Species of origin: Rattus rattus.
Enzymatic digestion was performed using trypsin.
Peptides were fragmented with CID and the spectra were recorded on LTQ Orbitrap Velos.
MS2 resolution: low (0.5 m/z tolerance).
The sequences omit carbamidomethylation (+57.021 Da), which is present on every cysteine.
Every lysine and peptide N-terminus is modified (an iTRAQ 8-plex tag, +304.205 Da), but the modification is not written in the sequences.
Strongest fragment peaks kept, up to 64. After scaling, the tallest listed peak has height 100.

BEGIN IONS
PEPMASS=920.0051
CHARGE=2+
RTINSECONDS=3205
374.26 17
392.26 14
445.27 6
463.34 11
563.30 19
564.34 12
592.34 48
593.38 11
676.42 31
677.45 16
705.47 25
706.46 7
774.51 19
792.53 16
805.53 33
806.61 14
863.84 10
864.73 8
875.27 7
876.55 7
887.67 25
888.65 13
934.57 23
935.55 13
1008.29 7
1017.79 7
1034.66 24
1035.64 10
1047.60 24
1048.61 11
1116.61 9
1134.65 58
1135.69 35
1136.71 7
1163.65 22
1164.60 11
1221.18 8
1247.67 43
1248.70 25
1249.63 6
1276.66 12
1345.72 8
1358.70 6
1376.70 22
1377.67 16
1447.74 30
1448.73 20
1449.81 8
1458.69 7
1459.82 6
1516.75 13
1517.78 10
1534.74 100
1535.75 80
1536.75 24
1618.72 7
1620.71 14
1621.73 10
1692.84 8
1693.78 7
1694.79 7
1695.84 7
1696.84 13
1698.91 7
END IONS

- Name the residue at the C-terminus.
  Arginine (R)

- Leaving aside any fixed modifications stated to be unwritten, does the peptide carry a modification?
  None to report.

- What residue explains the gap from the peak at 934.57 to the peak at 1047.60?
  Gap 113.03: leucine or isoleucine (L/I), residue mass 113.08.

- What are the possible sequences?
  SAELSLEELSISTR
Estimated confidence: confident
Runners-up: none

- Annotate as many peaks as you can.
  y5 = 563.30; y6 = 676.42; y7 = 805.53; y8 = 934.57; y9 = 1047.60; y10 = 1134.65; y11 = 1247.67; y12 = 1376.70; y13 = 1447.74; b1 = 392.26; b2 = 463.34; b3 = 592.34; b4 = 705.47; b5 = 792.53; b7 = 1034.66; b8 = 1163.65; b9 = 1276.66; y10-18 = 1116.61; y12-18 = 1358.70; b2-18 = 445.27; b5-18 = 774.51; b6-18 = 887.67; b10-18 = 1345.72; b11-18 = 1458.69; b3 isotope = 593.38; b4 isotope = 706.46; y7 isotope = 806.61; b6-18 isotope = 888.65; y8 isotope = 935.55; b7 isotope = 1035.64; y9 isotope = 1048.61; y10 isotope = 1135.69; b8 isotope = 1164.60; y11 isotope = 1248.70; y12 isotope = 1377.67; y13 isotope = 1448.73